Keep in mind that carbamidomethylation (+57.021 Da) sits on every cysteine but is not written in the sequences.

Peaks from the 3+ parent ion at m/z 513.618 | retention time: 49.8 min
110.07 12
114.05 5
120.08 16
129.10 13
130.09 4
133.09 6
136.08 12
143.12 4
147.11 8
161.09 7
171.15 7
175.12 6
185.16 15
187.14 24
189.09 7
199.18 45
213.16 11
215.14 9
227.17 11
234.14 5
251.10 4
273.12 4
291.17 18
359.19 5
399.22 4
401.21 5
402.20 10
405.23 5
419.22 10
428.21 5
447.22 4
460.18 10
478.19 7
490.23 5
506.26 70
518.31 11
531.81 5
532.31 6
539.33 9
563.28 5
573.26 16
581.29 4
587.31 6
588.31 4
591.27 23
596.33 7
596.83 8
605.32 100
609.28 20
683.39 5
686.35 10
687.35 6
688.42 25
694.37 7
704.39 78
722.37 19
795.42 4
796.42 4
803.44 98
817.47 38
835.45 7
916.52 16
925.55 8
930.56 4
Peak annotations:
y1: 147.11
y2: 234.14
y3: 291.17
y4: 419.22
y5: 506.26
y6: 605.32
y7: 704.39
y8: 817.47
y9: 930.56
b2: 189.09
b4: 359.19
b6: 609.28
b7: 722.37
b8: 835.45
y1-18: 129.10
y1-17: 130.09
y4-18: 401.21
y4-17: 402.20
y6-18: 587.31
b5-18: 428.21
b6-18: 591.27
b9-18: 916.52
a2: 161.09
a6: 581.29
a7: 694.37
int. LV-28: 185.16
int. IL-28: 199.18
int. LV: 213.16
int. IL: 227.17
int. SY: 251.10
int. SQG: 273.12
immonium Y: 136.08
Best hit: TSGLSYILVVSQGSK (confidence 99%)
Mods: none | Molecular formula: C68H115N17O23 | Theoretical neutral mass: 1537.8352 Da | Bonds covered: 11 of 14 | From protein: Thioredoxin domain-containing protein 3 (NME8, Q8N427) | Position in protein: 218-232 | Order not fixed by the main ion series: T1-S2, G3-L4, S5-Y6

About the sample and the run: organism=Homo sapiens. Fragmentation: HCD.